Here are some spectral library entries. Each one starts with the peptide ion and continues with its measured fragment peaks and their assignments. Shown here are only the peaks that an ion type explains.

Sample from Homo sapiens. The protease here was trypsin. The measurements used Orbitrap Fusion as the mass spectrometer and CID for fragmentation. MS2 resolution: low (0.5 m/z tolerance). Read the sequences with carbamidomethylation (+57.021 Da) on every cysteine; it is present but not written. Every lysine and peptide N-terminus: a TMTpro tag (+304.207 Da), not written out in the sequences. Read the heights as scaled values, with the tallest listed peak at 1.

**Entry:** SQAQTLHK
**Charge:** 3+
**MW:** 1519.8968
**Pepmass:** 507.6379
294.76 <0.91> <y2^2>
351.24 <0.21> <b4-H2O^2 or y3^2>
410.86 <0.36> <b5^2>
451.33 <0.87> <y1>
452.32 <0.19> <y1 iso1>
458.40 <0.19> <b6-H2O^2>
492.30 <0.24> <a2 or y6-H2O^2>
520.47 <0.24> <b2>
588.36 <1.00> <y2>
589.54 <0.26> <y2 iso1>
591.27 <0.24> <b3>
719.40 <0.20> <b4>
802.49 <0.16> <y4>
820.54 <0.25> <b5>
933.60 <0.33> <b6>
934.57 <0.15> <b6 iso1>
END
P(correct): 99%

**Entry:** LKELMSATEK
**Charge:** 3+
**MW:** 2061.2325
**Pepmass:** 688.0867
451.26 <0.38> <y1>
452.22 <0.10> <y1 iso1>
490.36 <0.43> <b3^2>
547.09 <1.00> <b4^2>
580.30 <0.28> <y2>
612.52 <0.98> <b5^2>
656.12 <0.53> <b6^2>
741.92 <0.27> <b8^2>
752.47 <0.24> <y4>
797.52 <0.23> <b9-H2O^2>
806.61 <0.48> <b9^2>
839.41 <0.35> <y5>
840.43 <0.19> <y5 iso1>
970.58 <0.17> <y6>
971.56 <0.12> <y6 iso1>
END
P(correct): 99%

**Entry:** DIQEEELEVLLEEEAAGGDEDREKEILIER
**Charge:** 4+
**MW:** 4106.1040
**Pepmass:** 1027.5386
533.27 <0.26> <b2>
661.46 <0.30> <b3>
790.44 <0.31> <b4>
867.62 <0.36> <y11^2>
919.49 <0.25> <b5>
1017.74 <0.28> <y15^2>
1048.65 <0.30> <b6>
1182.58 <0.24> <y18^2>
1246.79 <0.63> <y19^2>
1290.69 <0.25> <b8>
1303.49 <1.00> <y20^2>
1359.98 <0.42> <y21^2>
END
P(correct): 99%

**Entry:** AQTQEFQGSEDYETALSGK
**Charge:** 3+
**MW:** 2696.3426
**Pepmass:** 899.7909
451.36 <0.12> <y1>
504.34 <0.03> <b2>
508.35 <0.59> <y2>
509.35 <0.07> <y2 iso1>
595.38 <0.45> <y3>
596.32 <0.07> <y3 iso1>
690.48 <0.04> <y4-H2O>
708.50 <0.24> <y4>
709.46 <0.05> <y4 iso1>
763.49 <0.03> <b11^2>
779.49 <0.07> <y5>
862.48 <0.09> <b5>
880.55 <0.06> <y6>
881.65 <0.03> <y6 iso1>
950.88 <0.12> <b14-H2O^2>
959.86 <0.11> <b14^2>
986.44 <0.92> <b15-H2O^2>
995.45 <0.19> <b15^2>
1009.57 <0.10> <y7 or b6>
1043.26 <0.09> <b16-H2O^2>
1052.27 <0.80> <b16^2>
1086.42 <0.13> <b17-H2O^2>
1095.83 <1.00> <b17^2>
1115.23 <0.07> <b18-H2O^2>
1137.61 <0.12> <b7>
1138.57 <0.04> <b7 iso1>
1410.70 <0.03> <b10>
1525.74 <0.03> <b11>
END
P(correct): 99%

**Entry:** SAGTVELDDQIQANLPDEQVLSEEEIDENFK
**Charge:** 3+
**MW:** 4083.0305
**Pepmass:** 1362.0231
598.45 <0.07> <y2>
712.41 <0.11> <y3>
930.73 <0.23> <b15^2>
956.58 <0.22> <y5>
957.69 <0.08> <y5 iso1>
1036.55 <0.11> <b17^2>
1104.28 <0.15> <y16-H2O^2>
1113.26 <1.00> <y16^2>
1169.82 <0.34> <y17^2>
1198.65 <0.11> <y7>
1199.69 <0.09> <y7 iso1>
1214.87 <0.17> <b20^2>
1226.87 <0.29> <y18^2>
1262.41 <0.36> <y19^2 or b21-H2O^2>
1317.34 <0.11> <y20-H2O^2>
1326.48 <0.47> <y20^2>
1433.72 <0.41> <b11>
1434.70 <0.14> <b11 iso1>
1456.78 <0.06> <y9>
1543.77 <0.18> <y10>
1544.74 <0.13> <y10 iso1>
1561.92 <0.22> <y24^2 or b12>
1632.86 <0.24> <b13>
1633.92 <0.10> <b13 iso1>
1656.91 <0.11> <y11>
1683.09 <0.08> <y26^2>
1687.00 <0.10> <b28^2>
1746.91 <0.23> <b14>
1747.82 <0.11> <b14 iso1>
1817.70 <0.16> <b30^2>
1843.03 <0.07> <b15-NH3>
1859.95 <0.47> <b15>
1860.97 <0.33> <b15 iso1>
END
P(correct): 99%